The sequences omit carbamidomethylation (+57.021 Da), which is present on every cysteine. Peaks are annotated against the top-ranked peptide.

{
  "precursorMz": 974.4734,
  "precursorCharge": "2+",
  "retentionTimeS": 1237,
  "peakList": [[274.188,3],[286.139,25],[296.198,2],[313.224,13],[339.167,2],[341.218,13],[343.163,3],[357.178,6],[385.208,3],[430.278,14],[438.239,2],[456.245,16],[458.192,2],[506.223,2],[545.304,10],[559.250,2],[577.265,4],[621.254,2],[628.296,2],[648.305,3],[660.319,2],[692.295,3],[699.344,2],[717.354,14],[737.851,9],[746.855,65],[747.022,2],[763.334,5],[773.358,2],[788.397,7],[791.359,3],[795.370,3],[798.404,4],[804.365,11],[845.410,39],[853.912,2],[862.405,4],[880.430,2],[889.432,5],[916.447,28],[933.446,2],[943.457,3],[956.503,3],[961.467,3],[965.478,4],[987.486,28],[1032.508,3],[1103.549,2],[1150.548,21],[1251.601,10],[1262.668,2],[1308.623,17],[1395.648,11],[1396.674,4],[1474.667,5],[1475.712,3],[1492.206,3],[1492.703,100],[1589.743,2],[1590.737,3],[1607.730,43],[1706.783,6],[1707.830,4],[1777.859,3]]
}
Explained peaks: 274.188 -> y2; 286.139 -> AVD internal; 313.224 -> a4; 341.218 -> b4; 343.163 -> PSGT internal; 385.208 -> VAVD internal; 430.278 -> y4; 438.239 -> b5-H2O; 456.245 -> b5; 506.223 -> PSGTY internal; 545.304 -> y5; 577.265 -> PSGTYA internal; 660.319 -> y6; 699.344 -> y7-H2O; 717.354 -> y7; 737.851 -> y16-H2O^2+; 746.855 -> y16^2+; 788.397 -> y8; 795.370 -> y17-H2O^2+; 798.404 -> b9; 804.365 -> y17^2+; 845.410 -> y9; 853.912 -> y18^2+; 880.430 -> y19-H2O^2+; 889.432 -> y19^2+; 916.447 -> y10; 943.457 -> b10-H2O; 961.467 -> b10; 965.478 -> p-H2O^2+; 987.486 -> y11; 1032.508 -> b11; 1103.549 -> b12; 1150.548 -> y12; 1251.601 -> y13; 1308.623 -> y14; 1395.648 -> y15; 1474.667 -> y16-H2O; 1492.703 -> y16; 1589.743 -> y17-H2O; 1590.737 -> y17-H2O isotope; 1607.730 -> y17; 1706.783 -> y18; 1777.859 -> y19
Assignment: AVAVDPSGTYAAGAGDDGVVR
Estimated confidence: 99%
Elemental formula: C82H130N24O31
Monoisotopic mass: 1946.9334 Da
Precursor mass error: -0.6 ppm
Explained intensity: 91%
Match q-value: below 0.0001
Observed mass: 1946.932 Da
Residues the ladder does not order: A1-V2, G18-V19, V20-R21

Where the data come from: In terms of species, the sample is from Myxococcus xanthus DK 1622. Sample details: strain: DK1622 background; material: cells. Digestion was done with trypsin. Acquired on Orbitrap Exploris 480 with HCD.